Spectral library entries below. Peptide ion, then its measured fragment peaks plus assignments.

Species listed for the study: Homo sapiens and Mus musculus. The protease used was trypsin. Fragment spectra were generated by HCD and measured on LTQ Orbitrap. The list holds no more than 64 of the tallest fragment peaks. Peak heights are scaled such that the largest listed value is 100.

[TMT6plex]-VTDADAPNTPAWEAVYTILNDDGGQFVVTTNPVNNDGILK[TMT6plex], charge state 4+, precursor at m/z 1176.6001
	178.350 / 100
	802.412 / 68 b6
	731.376 / 59 b5
	1114.555 / 42 b9
	659.464 / 37 y4
	376.276 / 28 y1
	489.360 / 26 y2
	1198.696 / 25 y9
	159.091 / 19 immonium W
	230.170 / 19 cleaved tag
	1002.576 / 18 y7
	1013.510 / 16 b8
	1282.642 / 16 b11
	484.218 / 15 int(PAWE)
	545.313 / 14 b3
	1096.546 / 14 b9-H2O
	316.129 / 10 int(WE)
	555.255 / 9 int(PAWEA)
	774.490 / 9 y5
	1086.561 / 9 a9
	888.534 / 9 y6
	387.166 / 8 int(AWE)
	169.097 / 7 int(AP)
	1514.836 / 7 y12
	212.103 / 7 int(PN)
	790.382 / 7
	557.780 / 7
	313.151 / 7 int(PNT)
	835.405 / 6
	1413.789 / 6 y11
	169.133 / 6 int(PV-CO)
	355.176 / 6 int(PAW)
	1312.736 / 6 y10
	867.399 / 6
	734.865 / 5
	1613.906 / 5 y13
	229.093 / 5 int(NN)
	602.442 / 5 y3
	548.776 / 5
	327.181 / 5
	616.349 / 4 b4
	1310.181 / 4
	197.128 / 4 int(PV)
	178.340 / 4
	826.396 / 4
	1181.675 / 4 y9-NH3
	311.171 / 4 int(NPV)
	985.547 / 4 y7-NH3
	641.822 / 4
	711.866 / 4
	456.222 / 4 int(TPAW)
	632.821 / 4
	1295.708 / 4 y10-NH3
	141.102 / 4 int(AP-CO)
	774.420 / 4 a6
	1113.620 / 4
	1597.748 / 4
	481.239 / 4 int(PNTPA)
	834.903 / 4
	654.322 / 4 int(PAWEAV)
	299.102 / 4
	1963.792 / 3
	621.233 / 3
	1309.925 / 3
Probability: 0.99